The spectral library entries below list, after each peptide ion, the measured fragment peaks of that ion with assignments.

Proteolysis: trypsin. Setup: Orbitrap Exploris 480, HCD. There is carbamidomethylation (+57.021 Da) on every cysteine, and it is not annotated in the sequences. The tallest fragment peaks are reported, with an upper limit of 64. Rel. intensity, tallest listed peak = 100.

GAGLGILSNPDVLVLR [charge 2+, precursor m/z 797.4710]
    120.081 | 16
    129.102 | 6
    143.118 | 9 "internal GL-CO"
    147.113 | 4
    159.091 | 4
    171.113 | 7 "internal GL"
    175.119 | 9 "y1"
    186.087 | 16 "b3"
    191.118 | 6
    197.128 | 4
    199.180 | 14 "internal IL-CO"
    219.114 | 6
    227.103 | 4
    227.175 | 12 "internal IL"
    228.133 | 4 "internal GLG"
    235.107 | 9
    243.109 | 4
    244.166 | 4
    254.150 | 7
    263.103 | 10
    271.175 | 21 "y2-NH3"
    284.198 | 4 "internal LGI"
    288.202 | 7 "y2"
    299.171 | 11 "b4"
    313.226 | 4
    319.161 | 9
    320.124 | 23
    328.197 | 17 "a5"
    339.241 | 4
    356.192 | 19 "b5"
    367.233 | 12
    387.271 | 5 "y3"
    391.199 | 5
    424.257 | 9
    441.281 | 35 "a6"
    451.266 | 19 "b6-H2O"
    469.276 | 19 "b6"
    491.138 | 4
    500.355 | 6 "y4"
    545.323 | 4
    554.366 | 13 "a7"
    564.351 | 10 "b7-H2O"
    582.363 | 5 "b7"
    599.425 | 10 "y5"
    651.387 | 4 "b8-H2O"
    687.403 | 5
    717.389 | 4
    758.441 | 7
    788.473 | 5
    804.419 | 13
    811.502 | 63 "y7"
    829.480 | 4
    830.463 | 5
    890.497 | 24
    925.546 | 33 "y8"
    937.543 | 9
    990.496 | 13
    991.533 | 15
    1012.577 | 92 "y9"
    1062.583 | 7
    1125.661 | 100 "y10"
    1176.624 | 19
    1238.746 | 15 "y11"
    1295.766 | 48 "y12"
Certainty: almost certain, 99%

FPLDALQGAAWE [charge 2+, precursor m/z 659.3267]
    101.071 | 7 "imm(Q)"
    102.055 | 9 "imm(E)"
    120.081 | 24 "imm(F)"
    129.066 | 4 "internal GA"
    129.103 | 6
    130.050 | 6 "y1-H2O"
    130.065 | 10
    132.081 | 5
    136.075 | 35
    143.118 | 11
    147.113 | 4
    148.060 | 28 "y1"
    157.133 | 12 "internal AL-CO"
    159.091 | 100 "imm(W)"
    169.133 | 4
    171.113 | 9
    173.129 | 5
    175.118 | 7
    183.150 | 6 "internal PL-CO"
    185.128 | 8 "internal AL"
    187.087 | 12
    187.106 | 4
    199.180 | 7
    201.123 | 4
    211.143 | 6 "internal PL"
    230.129 | 7 "internal AW-CO"
    242.150 | 4 "internal LQ"
    258.123 | 19 "internal AW"
    300.156 | 4 "internal LDA"
    317.113 | 40
    326.170 | 8 "internal PLD"
    334.140 | 29 "y2"
    358.184 | 3
    397.211 | 7 "internal PLDA"
    474.240 | 3
    489.960 | 3
    510.288 | 4 "internal PLDAL"
    594.345 | 3
    596.370 | 4
    629.367 | 6 "a6"
    638.343 | 5
    642.371 | 4
    657.360 | 7 "b6"
    675.355 | 4
    688.352 | 5
    691.381 | 3
    695.377 | 4
    766.412 | 5
    785.427 | 7
    837.446 | 7
    838.465 | 4
    842.440 | 8 "b8"
    864.465 | 6
    885.465 | 4
    895.479 | 4
    913.473 | 15 "b9"
    935.507 | 7
    956.519 | 5 "a10"
    968.541 | 3
    969.534 | 6
    984.514 | 25 "b10"
    988.461 | 5
    990.505 | 3
    1133.629 | 4
Certainty: almost certain, 99%

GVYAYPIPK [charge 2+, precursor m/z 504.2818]
    101.071 | 28
    104.053 | 7
    105.066 | 7
    110.071 | 14
    120.081 | 15
    129.102 | 85 "a2"
    136.076 | 100 "imm(Y)"
    147.113 | 10 "y1"
    157.097 | 18 "b2"
    157.133 | 67
    171.113 | 5
    175.119 | 28
    185.128 | 20
    186.123 | 25
    207.113 | 16
    214.118 | 14
    216.098 | 6
    226.155 | 6 "y2-H2O"
    228.135 | 4
    235.107 | 14
    244.165 | 51 "y2"
    247.108 | 5
    251.102 | 64
    265.117 | 7
    267.115 | 12
    279.095 | 10
    283.110 | 5
    285.154 | 10
    299.171 | 9
    320.161 | 10 "b3"
    332.160 | 6 "internal AYP"
    355.705 | 7
    371.239 | 45
    391.198 | 7 "b4"
    407.156 | 7
    416.261 | 8
    454.302 | 24 "y4"
    486.266 | 14
    487.291 | 15
    556.778 | 8
    568.253 | 5
    599.352 | 17
    600.354 | 30
    617.365 | 27 "y5"
    662.326 | 36
    664.343 | 6
    665.389 | 7
    688.402 | 25 "y6"
    689.416 | 8
    697.293 | 8
    710.380 | 5
    711.390 | 12
    713.287 | 6
    714.426 | 5
    715.416 | 5
    727.409 | 12
    728.412 | 33
    788.469 | 5
    793.439 | 16
    799.384 | 14
    851.465 | 36 "y7"
    870.347 | 5
    928.423 | 9
    1041.511 | 9
Certainty: almost certain, 99%

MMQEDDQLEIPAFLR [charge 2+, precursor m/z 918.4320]
    101.071 | 15 "imm(Q)"
    104.053 | 7 "imm(M)"
    120.081 | 3 "imm(F)"
    129.102 | 3
    159.092 | 4
    175.119 | 9 "y1"
    183.149 | 4 "internal IP-CO"
    185.128 | 10
    187.090 | 8
    201.123 | 3
    211.144 | 3 "internal IP"
    212.103 | 5
    226.118 | 5
    235.093 | 13 "a2"
    258.109 | 11 "internal QE"
    260.106 | 5 "internal MQ"
    263.088 | 7 "b2"
    288.201 | 6 "y2"
    298.212 | 20
    325.187 | 13
    362.169 | 3
    373.135 | 5 "b3-H2O"
    389.147 | 3 "internal MQE"
    391.146 | 12 "b3"
    424.255 | 7
    435.272 | 4 "y3"
    470.150 | 4
    471.139 | 4
    488.162 | 5 "internal QEDD"
    506.307 | 3 "y4"
    520.191 | 4 "b4"
    586.342 | 3 "y5-NH3"
    599.193 | 4
    602.303 | 3
    603.361 | 100 "y5"
    635.218 | 3 "b5"
    712.275 | 3
    716.444 | 24 "y6"
    724.323 | 5
    750.245 | 4 "b6"
    819.454 | 5
    845.488 | 29 "y7"
    878.309 | 4 "b7"
    901.456 | 4
    958.572 | 22 "y8"
    984.536 | 49
    991.411 | 4
    1032.514 | 3
    1069.601 | 5 "y9-NH3"
    1083.600 | 6
    1086.635 | 9 "y9"
    1101.685 | 3
    1118.497 | 5
    1120.429 | 5 "b9"
    1201.658 | 12 "y10"
    1252.574 | 3
    1313.723 | 4
    1316.684 | 17 "y11"
    1363.663 | 3
    1407.783 | 17
    1412.804 | 3
    1445.730 | 16 "y12"
    1556.758 | 3 "y13-NH3"
    1573.793 | 5 "y13"
Certainty: almost certain, 99%

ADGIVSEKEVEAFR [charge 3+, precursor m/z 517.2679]
    101.071 | 21
    102.055 | 38 "imm(E)"
    104.053 | 21
    120.081 | 70 "imm(F)"
    129.102 | 68
    130.086 | 18
    136.076 | 60
    141.066 | 37
    143.118 | 38
    147.113 | 31
    157.133 | 99
    159.076 | 36 "a2"
    166.086 | 15
    169.133 | 24
    171.113 | 20
    175.120 | 54 "y1"
    185.128 | 100
    187.071 | 51 "b2"
    187.106 | 21
    203.121 | 20
    207.113 | 25
    217.081 | 33
    217.135 | 23
    240.133 | 16
    244.093 | 25 "b3"
    245.076 | 50
    245.126 | 23
    256.165 | 30
    288.203 | 24
    289.205 | 26
    311.171 | 33 "y5^2"
    329.181 | 17
    376.114 | 16
    476.249 | 24
    508.786 | 35
    522.269 | 20 "y4"
    546.289 | 52
    547.775 | 36 "y9^2"
    597.310 | 61 "y10^2"
    605.286 | 30
    621.335 | 28 "y5"
    639.336 | 27
    647.337 | 15
    659.374 | 49
    666.291 | 50
    676.326 | 50
    682.363 | 38 "y12^2"
    696.401 | 17
    739.878 | 25 "y13^2"
    750.380 | 34 "y6"
    776.396 | 15
    779.374 | 30
    786.443 | 27
    788.496 | 17
    790.411 | 42
    797.426 | 17
    802.403 | 19
    848.425 | 44
    850.410 | 71
    878.473 | 18 "y7"
    883.428 | 30
    919.442 | 27
    921.457 | 47
    1094.550 | 18 "y9"
Certainty: almost certain, 99%